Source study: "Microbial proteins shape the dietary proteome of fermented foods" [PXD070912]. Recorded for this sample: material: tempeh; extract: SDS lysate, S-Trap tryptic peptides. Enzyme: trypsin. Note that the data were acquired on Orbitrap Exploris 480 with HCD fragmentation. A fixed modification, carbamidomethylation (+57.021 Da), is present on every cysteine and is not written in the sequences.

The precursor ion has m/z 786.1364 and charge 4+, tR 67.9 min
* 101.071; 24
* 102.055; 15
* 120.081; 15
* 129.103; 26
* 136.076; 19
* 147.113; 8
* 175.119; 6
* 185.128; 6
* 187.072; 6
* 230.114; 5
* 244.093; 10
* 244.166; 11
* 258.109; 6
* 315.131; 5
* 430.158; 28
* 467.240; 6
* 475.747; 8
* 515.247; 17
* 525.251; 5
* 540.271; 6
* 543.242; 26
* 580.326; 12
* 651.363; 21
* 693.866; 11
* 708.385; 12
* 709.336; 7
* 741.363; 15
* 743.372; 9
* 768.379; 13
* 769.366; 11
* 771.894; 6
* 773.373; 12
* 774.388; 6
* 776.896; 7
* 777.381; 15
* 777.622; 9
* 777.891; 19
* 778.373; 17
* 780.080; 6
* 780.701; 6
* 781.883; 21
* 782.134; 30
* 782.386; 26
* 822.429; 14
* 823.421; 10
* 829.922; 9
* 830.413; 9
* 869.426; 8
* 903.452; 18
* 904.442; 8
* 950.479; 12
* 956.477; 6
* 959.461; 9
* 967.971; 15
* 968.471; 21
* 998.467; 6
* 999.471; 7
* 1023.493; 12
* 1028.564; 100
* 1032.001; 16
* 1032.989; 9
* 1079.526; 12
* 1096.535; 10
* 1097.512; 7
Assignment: RFYLAGNQEQEFLKYQQEQGGHQSQK (very high)
Mods: none; Formula: C138H205N41O44; Monoisotopic mass: 3140.5064 Da; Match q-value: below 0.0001; Residues the ladder does not order: R1-Y3, Y15-Q17, G20-Q25
Interpreted peaks:
m/z 101.071: imm. Q
m/z 102.055: imm. E
m/z 120.081: imm. F
m/z 129.103: y1-18
m/z 136.076: imm. Y
m/z 147.113: y1
m/z 315.131: int EQG
m/z 467.240: b3
m/z 475.747: b8(2+)
m/z 540.271: b9(2+)
m/z 580.326: b4
m/z 651.363: b5
m/z 708.385: b6
m/z 709.336: y12(2+)
m/z 741.363: y7
m/z 773.373: y13(2+)
m/z 781.883: parent-17(4+)
m/z 782.134: parent-17(4+) M+1
m/z 782.386: parent-17(4+) M+2
m/z 822.429: b7
m/z 829.922: y14(2+)
m/z 869.426: y8
m/z 903.452: y15(2+)
m/z 950.479: b8
m/z 959.461: y16-17(2+)
m/z 967.971: y16(2+)
m/z 968.471: y16(2+) M+1
m/z 998.467: y9
m/z 999.471: y9 M+1
m/z 1023.493: y17-17(2+)
m/z 1032.001: y17(2+)
m/z 1079.526: b9
m/z 1096.535: y18(2+)